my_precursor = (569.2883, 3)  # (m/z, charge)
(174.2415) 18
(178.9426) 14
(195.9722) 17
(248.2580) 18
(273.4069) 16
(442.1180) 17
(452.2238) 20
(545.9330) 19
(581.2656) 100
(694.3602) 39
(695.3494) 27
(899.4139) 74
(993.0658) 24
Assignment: SRDTPVDGALLENYR [0.90]
Modified residues: none | Molecular formula: C72H116N22O26 | Calculated mass: 1704.8431 Da | Mass error: -0.0 ppm | Share of listed intensity explained: 58% | Cleavages seen: 4 of 14 | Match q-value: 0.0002 | Stretches of unproven order: S1-A9, N13-R15
Identified fragments:
(174.2415) 18 ?
(178.9426) 14 ?
(195.9722) 17 ?
(248.2580) 18 ?
(273.4069) 16 ?
(442.1180) 17 ?
(452.2238) 20 y3
(545.9330) 19 ?
(581.2656) 100 y4
(694.3602) 39 y5
(695.3494) 27 ?
(899.4139) 74 b9
(993.0658) 24 ?

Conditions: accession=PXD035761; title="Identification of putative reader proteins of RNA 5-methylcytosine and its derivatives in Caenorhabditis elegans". Organism(s): Caenorhabditis elegans. Sample conditions: material: whole worm lysate, RNA bait pulldown; time: gravid adult; medium: NGM plates with E. coli HB101. For digestion, trypsin was used. The experiment used Q Exactive as its mass spectrometer. Where isotope peaks gave a fragment's charge, it was converted to its singly charged m/z.